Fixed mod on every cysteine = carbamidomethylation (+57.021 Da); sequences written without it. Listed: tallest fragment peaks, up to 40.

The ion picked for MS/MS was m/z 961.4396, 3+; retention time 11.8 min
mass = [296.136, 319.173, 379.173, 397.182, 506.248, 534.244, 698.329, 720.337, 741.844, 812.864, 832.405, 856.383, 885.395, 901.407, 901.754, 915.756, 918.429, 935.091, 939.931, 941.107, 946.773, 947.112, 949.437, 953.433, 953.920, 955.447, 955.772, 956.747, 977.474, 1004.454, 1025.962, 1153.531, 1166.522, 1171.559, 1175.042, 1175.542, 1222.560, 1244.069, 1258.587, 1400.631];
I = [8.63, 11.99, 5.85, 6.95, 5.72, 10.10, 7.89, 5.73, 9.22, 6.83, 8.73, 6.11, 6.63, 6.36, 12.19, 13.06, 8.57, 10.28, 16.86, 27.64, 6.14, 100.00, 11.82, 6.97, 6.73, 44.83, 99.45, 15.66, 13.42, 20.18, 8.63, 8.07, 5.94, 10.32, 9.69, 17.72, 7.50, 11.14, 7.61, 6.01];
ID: HGTTHGQIGDTTGHSHSGHGQSTQR[+0.9840]GSR
Match confidence: speculative
Alternatives: -
Precursor neutral mass: 2881.297 Da
Peaks accounted for: b3 = 296.136, y3 = 319.173, b4-H2O = 379.173, b4 = 397.182, a5 = 506.248, b5 = 534.244, y13^2 = 698.329, y14^2 = 741.844, b16^2 = 812.864, b8 = 832.405, b17^2 = 856.383, y27^3 = 915.756, y18^2 = 939.931, precursor-NH3^3 = 955.772, y9 = 977.474, b10 = 1004.454, y20^2 = 1025.962, y23-NH3^2 = 1166.522, y11 = 1171.559, y23^2 = 1175.042, y23^2 iso1 = 1175.542, y12 = 1258.587, b14 = 1400.631

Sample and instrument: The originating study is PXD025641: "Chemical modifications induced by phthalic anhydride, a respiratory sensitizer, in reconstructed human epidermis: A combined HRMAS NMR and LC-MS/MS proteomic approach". Organism(s): Homo sapiens. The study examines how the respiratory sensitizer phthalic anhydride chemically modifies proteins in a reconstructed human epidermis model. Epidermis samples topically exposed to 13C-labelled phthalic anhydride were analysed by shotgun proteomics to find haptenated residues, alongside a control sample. Sample details: material: reconstructed human epidermis. Digested with trypsin. MS instrument: Q Exactive HF.